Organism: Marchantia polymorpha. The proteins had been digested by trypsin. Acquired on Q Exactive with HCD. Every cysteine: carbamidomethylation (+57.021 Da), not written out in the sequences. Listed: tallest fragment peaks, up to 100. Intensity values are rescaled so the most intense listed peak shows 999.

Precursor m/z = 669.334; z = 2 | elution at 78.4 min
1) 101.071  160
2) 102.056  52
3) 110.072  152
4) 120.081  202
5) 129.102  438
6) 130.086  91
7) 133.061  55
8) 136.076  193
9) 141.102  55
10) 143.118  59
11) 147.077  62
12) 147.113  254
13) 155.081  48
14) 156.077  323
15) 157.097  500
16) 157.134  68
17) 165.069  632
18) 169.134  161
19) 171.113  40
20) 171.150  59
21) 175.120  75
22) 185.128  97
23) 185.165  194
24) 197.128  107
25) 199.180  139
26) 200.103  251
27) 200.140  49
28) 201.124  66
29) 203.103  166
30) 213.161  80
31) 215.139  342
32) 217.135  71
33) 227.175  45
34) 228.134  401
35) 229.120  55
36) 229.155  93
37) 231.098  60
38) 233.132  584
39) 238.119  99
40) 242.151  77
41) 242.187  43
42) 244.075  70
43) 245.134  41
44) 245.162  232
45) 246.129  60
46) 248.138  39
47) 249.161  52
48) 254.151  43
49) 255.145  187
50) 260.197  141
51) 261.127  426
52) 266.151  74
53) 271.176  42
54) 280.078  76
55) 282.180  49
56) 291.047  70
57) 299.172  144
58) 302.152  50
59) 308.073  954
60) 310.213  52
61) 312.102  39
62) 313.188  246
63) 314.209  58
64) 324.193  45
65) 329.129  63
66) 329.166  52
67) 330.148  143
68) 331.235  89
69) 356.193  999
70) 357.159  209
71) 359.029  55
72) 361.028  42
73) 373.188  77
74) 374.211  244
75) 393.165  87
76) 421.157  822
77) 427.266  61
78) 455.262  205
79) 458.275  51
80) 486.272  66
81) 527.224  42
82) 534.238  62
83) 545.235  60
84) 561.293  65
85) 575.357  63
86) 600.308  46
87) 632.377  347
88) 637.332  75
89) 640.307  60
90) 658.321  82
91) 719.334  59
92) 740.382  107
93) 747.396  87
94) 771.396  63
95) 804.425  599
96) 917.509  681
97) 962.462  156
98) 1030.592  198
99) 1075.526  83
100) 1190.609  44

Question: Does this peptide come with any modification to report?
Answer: Yes. What should be reported: oxidation on M1.

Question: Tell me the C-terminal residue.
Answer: Lysine, i.e. K.

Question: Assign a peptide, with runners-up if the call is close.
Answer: M(+15.99)CILGDGPFAIK (confidence 99%)

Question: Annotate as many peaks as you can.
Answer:
| m/z | ion |
|---|---|
| 147.113 | y1 |
| 260.197 | y2 |
| 331.235 | y3 |
| 575.357 | y5 |
| 632.377 | y6 |
| 747.396 | y7 |
| 804.425 | y8 |
| 917.509 | y9 |
| 1030.592 | y10 |
| 308.073 | b2 |
| 421.157 | b3 |
| 534.238 | b4 |
| 129.102 | y1-H2O |
| 130.086 | y1-NH3 |
| 242.187 | y2-H2O |
| 314.209 | y3-NH3 |
| 244.075 | b2-CH4SO |
| 357.159 | b3-CH4SO |
| 280.078 | a2 |
| 393.165 | a3 |
| 637.332 | precursor-CH4SO++ |
| 302.152 | internal GPF |
| 373.188 | internal GPFA |
| 120.081 | imm(F) |

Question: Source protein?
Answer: Uncharacterized protein (AXG93_1231s1040, A0A176VRN6), residues 390 to 401; number of other genes with the same peptide: 1.

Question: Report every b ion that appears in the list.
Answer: b2, b3 and b4.

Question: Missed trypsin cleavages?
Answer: None.